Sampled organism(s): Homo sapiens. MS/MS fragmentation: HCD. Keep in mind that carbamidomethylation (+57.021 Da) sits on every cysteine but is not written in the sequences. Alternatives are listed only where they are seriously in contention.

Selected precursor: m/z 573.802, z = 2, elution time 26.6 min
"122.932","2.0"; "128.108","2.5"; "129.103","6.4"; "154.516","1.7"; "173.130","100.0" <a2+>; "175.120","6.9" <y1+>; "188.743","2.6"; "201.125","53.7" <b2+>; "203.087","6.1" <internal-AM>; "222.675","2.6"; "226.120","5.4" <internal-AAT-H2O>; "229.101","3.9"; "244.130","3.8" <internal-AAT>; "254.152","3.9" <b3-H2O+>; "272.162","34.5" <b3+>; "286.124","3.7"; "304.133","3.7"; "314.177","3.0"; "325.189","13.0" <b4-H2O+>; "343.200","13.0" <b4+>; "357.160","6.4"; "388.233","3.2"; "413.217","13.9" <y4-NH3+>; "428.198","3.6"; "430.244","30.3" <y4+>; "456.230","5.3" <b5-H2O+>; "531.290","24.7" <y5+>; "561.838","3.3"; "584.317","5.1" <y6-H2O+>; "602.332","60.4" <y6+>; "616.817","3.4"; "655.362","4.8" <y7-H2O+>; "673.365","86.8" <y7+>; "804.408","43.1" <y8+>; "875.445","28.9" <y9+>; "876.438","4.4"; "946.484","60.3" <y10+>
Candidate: TVAAMAATPSAR
ID confidence: 0.99
Close rivals: none close
Molecular formula: C47H83N15O16S
Calculated monoisotopic mass: 1145.5863 Da
Backbone bonds with an ion: 8 of 11
Taxon: Homo sapiens
Neutral mass: 1145.589 Da